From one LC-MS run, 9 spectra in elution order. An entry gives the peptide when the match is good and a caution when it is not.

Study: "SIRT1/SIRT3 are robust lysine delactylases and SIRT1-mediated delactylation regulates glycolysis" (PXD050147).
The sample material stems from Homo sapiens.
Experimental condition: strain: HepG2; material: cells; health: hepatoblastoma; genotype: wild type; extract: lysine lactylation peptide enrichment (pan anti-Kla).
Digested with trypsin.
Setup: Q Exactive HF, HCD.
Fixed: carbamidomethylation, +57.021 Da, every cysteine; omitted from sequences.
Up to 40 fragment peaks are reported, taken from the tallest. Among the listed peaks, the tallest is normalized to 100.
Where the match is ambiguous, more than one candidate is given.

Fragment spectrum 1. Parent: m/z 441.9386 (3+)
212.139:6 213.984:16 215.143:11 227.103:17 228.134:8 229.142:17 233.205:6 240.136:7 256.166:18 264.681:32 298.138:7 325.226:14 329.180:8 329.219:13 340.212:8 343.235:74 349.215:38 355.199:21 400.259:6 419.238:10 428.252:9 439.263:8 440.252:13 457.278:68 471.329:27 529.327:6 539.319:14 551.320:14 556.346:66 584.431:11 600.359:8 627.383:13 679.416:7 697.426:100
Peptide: K(lac)KQVAPEKPVK
Confidence: strong
Next best: none close
Fragment ions: 227.10 -> int(PE), 228.13 -> int(QV), 229.14 -> b3 2+, 298.14 -> int(APE), 325.23 -> y3-H2O, 329.22 -> b2, 340.21 -> y6-H2O 2+, 343.24 -> y3, 349.22 -> y6 2+, 355.20 -> int(PEK), 439.26 -> b3-H2O, 440.25 -> b3-NH3, 457.28 -> b3, 471.33 -> y4, 539.32 -> b4-NH3, 551.32 -> int(PEKPV), 556.35 -> b4, 627.38 -> b5, 679.42 -> y6-H2O, 697.43 -> y6

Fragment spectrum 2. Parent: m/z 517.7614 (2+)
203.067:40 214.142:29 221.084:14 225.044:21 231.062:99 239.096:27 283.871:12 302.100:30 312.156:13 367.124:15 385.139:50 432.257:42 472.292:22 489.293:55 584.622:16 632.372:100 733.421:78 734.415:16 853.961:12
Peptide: DDATLSGK(lac)R
Confidence: moderate
Next best: none close
Fragment ions: 203.07 -> a2, 231.06 -> b2, 302.10 -> b3, 385.14 -> b4-H2O, 432.26 -> y3, 632.37 -> y5, 733.42 -> y6

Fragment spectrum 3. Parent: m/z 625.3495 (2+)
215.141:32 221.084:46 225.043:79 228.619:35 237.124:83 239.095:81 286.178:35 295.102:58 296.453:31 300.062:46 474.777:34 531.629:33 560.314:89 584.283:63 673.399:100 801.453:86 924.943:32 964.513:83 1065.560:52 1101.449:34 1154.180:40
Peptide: AITYQIAK(lac)NR
Confidence: moderate
Next best: none close
Fragment ions: 286.18 -> b3, 560.31 -> y4, 673.40 -> y5, 801.45 -> y6, 964.51 -> y7, 1065.56 -> y8

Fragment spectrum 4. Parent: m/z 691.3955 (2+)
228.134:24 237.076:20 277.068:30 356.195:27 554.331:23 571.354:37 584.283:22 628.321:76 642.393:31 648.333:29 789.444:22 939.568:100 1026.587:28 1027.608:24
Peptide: LNQSPSLAPVK(lac)R
Confidence: very weak
Next best: none close
Fragment ions: 228.13 -> b2, 356.20 -> b3, 554.33 -> y4-NH3, 571.35 -> y4, 642.39 -> y5, 939.57 -> y8, 1026.59 -> y9

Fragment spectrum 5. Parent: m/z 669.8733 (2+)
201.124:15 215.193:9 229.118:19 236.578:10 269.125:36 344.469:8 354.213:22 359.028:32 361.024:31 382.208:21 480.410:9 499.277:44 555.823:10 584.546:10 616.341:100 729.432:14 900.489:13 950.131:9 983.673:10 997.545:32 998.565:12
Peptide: LDLPGNLPGSK(lac)R
Confidence: very weak
Next best: none close
Fragment ions: 201.12 -> a2, 229.12 -> b2, 269.13 -> int(PGN), 382.21 -> int(LPGN), 499.28 -> y9 2+, 555.82 -> y10 2+, 616.34 -> y5, 729.43 -> y6, 900.49 -> y8, 997.55 -> y9

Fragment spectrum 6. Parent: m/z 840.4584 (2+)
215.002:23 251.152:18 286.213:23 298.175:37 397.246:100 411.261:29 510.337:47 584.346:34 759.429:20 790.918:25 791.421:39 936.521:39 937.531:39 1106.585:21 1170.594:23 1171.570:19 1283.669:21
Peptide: VPK(lac)ISM(ox)PDVDLHLK
Confidence: weak
Next best: none close
Fragment ions: 251.15 -> int(LH), 397.25 -> b3, 411.26 -> int(PK(lac)I), 510.34 -> b4, 790.92 -> y13 2+, 791.42 -> y13 2+ 13C, 936.52 -> y8, 937.53 -> y8 13C, 1106.59 -> b10-CH4SO, 1170.59 -> b10, 1283.67 -> b11

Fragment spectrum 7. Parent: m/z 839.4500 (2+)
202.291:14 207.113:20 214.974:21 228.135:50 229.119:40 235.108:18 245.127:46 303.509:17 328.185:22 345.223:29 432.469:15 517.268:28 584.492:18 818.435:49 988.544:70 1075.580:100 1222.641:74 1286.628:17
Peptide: LDVQFSGLTK(lac)GDAVR
Confidence: strong
Next best: none close
Fragment ions: 207.11 -> int(FS-CO), 228.14 -> int(VQ), 229.12 -> b2, 235.11 -> int(FS), 328.19 -> b3, 345.22 -> y3, 517.27 -> y5, 818.44 -> y7, 988.54 -> y9, 1075.58 -> y10, 1222.64 -> y11

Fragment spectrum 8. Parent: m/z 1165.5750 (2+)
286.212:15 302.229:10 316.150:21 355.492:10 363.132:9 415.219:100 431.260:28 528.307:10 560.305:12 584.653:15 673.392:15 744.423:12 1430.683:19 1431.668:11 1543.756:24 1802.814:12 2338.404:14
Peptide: VDK(lac)IEELDQENEAALENGIK at M+1
Confidence: weak
Next best: none close
Fragment ions: 316.15 -> int(DK(lac)), 415.22 -> b3, 431.26 -> y4, 528.31 -> b4, 560.31 -> y5, 673.39 -> y6, 744.42 -> y7, 1430.68 -> y13, 1543.76 -> y14

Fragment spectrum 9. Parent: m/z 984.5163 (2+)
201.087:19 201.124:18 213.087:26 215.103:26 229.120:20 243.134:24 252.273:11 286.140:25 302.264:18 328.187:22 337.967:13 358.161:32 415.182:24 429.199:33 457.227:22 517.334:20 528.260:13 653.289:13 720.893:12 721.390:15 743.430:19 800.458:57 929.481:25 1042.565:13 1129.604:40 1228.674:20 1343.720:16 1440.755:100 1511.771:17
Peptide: VDIEAPDVSLEGPEGK(lac)LK
Confidence: strong
Next best: none close
Fragment ions: 201.09 -> int(EA), 201.12 -> int(SL), 213.09 -> int(PD), 215.10 -> b2, 229.12 -> int(DI), 243.13 -> int(IE), 328.19 -> b3, 358.16 -> int(DIE), 429.20 -> int(DIEA), 457.23 -> b4, 517.33 -> y4, 528.26 -> b5, 720.89 -> y13 2+, 721.39 -> y13 2+ 13C, 743.43 -> y6, 800.46 -> y7, 929.48 -> y8, 1042.57 -> y9, 1129.60 -> y10, 1228.67 -> y11, 1343.72 -> y12, 1440.76 -> y13, 1511.77 -> y14